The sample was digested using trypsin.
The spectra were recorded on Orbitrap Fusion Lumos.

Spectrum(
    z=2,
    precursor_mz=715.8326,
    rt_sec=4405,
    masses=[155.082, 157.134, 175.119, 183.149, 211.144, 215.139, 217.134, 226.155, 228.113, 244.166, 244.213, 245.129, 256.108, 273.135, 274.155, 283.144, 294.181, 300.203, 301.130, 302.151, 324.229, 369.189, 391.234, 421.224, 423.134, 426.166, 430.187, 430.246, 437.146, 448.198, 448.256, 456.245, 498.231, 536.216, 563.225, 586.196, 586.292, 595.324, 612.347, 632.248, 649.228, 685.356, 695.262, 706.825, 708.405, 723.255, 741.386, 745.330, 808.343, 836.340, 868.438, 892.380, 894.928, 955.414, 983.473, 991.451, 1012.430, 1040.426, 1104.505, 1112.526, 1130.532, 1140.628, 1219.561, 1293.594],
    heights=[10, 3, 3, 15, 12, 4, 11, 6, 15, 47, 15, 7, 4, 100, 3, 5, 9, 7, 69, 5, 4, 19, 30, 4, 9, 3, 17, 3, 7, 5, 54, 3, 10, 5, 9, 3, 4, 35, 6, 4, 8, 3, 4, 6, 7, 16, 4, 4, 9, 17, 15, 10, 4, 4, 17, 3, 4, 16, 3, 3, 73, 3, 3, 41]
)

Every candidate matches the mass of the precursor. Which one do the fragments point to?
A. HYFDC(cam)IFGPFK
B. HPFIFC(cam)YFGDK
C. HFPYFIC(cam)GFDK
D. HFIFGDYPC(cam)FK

Final answer: A, HYFDC(cam)IFGPFK.

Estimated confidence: secure, 99%
Matched peaks: 155.082 -> internal-GP; 217.134 -> internal-PF-CO; 245.129 -> internal-PF; 273.135 -> a2; 294.181 -> y2; 301.130 -> b2; 302.151 -> internal-FGP; 391.234 -> y3; 423.134 -> internal-FDC(cam); 426.166 -> internal-YFD; 430.187 -> b3-H2O; 430.246 -> y4-H2O; 448.198 -> b3; 448.256 -> y4; 536.216 -> internal-FDC(cam)I; 563.225 -> b4; 586.196 -> internal-YFDC(cam); 595.324 -> y5; 695.262 -> a5; 706.825 -> parent-H2O^2; 708.405 -> y6; 723.255 -> b5; 808.343 -> a6; 836.340 -> b6; 868.438 -> y7; 983.473 -> y8; 1012.430 -> a8; 1040.426 -> b8; 1112.526 -> y9-H2O; 1130.532 -> y9; 1293.594 -> y10